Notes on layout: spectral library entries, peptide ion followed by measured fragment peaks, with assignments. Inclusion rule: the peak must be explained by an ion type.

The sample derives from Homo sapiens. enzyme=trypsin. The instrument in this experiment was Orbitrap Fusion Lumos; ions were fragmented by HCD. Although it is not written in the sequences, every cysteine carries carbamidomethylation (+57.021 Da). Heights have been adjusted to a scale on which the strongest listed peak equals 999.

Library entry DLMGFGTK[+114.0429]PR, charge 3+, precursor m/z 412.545
120.080(453) immonium F
175.118(99) y1
201.123(999) a2
229.119(128) b2
272.172(396) y2
299.176(89) y4-H2O 2+
615.355(126) y4
654.372(73) y5-H2O
672.379(639) y5
819.449(177) y6
876.471(231) y7
Confidence: 0.99

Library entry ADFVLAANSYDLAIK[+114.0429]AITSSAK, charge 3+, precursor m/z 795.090
187.070(176) b2
334.140(997) b3
362.171(208) int DFV
433.210(544) b4
493.261(431) y5
546.291(191) b5
606.337(232) y6
677.383(589) y7
848.438(183) y15 2+
883.963(228) y16 2+
919.508(999) y8
976.035(454) y18 2+
1032.600(654) y9
1103.641(659) y10
1216.726(425) y11
1331.761(483) y12
Confidence: 0.99

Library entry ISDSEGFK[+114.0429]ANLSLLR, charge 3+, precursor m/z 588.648
173.129(274) a2
175.119(335) y1
201.123(317) b2
401.286(288) y3
488.321(785) y4
715.446(518) y6
782.418(272) y13 2+
786.483(999) y7
825.924(314) y14 2+
Confidence: 0.99

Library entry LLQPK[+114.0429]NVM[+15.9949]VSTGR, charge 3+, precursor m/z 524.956
199.180(999) a2
227.175(416) b2
420.221(352) y4
519.288(462) y5
577.821(641) y10-CH4SO 2+
609.816(747) y10 2+
666.327(535) y6
879.432(556) y8
Confidence: 0.99